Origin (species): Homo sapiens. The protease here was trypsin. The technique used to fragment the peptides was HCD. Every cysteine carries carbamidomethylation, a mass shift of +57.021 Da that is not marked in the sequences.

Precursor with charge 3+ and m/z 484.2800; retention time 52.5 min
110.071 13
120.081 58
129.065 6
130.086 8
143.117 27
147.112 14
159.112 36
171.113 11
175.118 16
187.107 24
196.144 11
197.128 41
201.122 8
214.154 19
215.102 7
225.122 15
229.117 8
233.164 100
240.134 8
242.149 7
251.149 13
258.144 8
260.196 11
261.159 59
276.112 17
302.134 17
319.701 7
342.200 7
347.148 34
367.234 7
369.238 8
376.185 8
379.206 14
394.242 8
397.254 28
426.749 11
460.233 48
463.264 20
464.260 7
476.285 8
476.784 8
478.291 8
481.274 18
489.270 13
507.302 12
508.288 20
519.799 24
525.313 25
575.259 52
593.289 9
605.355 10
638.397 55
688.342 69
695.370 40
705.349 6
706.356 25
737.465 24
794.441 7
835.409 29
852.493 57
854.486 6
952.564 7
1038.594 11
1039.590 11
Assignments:
y1 +K: 147.112
y2 +L: 260.196
y3 +H: 397.254
y4 +Q: 525.313
y5 +L: 638.397
y5(2+): 319.701
y6 +V: 737.465
y6(2+): 369.238
y7 +D: 852.493
y7(2+): 426.749
y8(2+) +V: 476.285
y9 +S: 1038.594
y9(2+): 519.799
b2 +QL: 242.149
y1-NH3: 130.086
y4-H2O: 507.302
y4-NH3: 508.288
b2-NH3: 225.122
b4-H2O: 394.242
b5-H2O: 481.274
b7-H2O: 695.370
b8-H2O: 794.441
a2: 214.154
internal GLS-H2O: 240.134
internal GLS: 258.144
internal SVD: 302.134
internal LQH: 379.206
immonium H: 110.071
y8(2+)+i: 476.784
y9+i: 1039.590
Interpretation: QLGLSVDVLQHLK at M+1
Probability: 90%
Modifications: none | Formula: C65H112N18O19 | Theoretical neutral mass: 1448.8351 Da | Intensity explained: 39% | Backbone bonds with an ion: 10 of 12 | Protein: Protein YAE1 homolog (YAE1, Q9NRH1) | Position in protein: 212-224 | Neutral mass: 1449.818 Da (M+1 peak) | Order not shown by the fragments: Q1-L2, G3-L4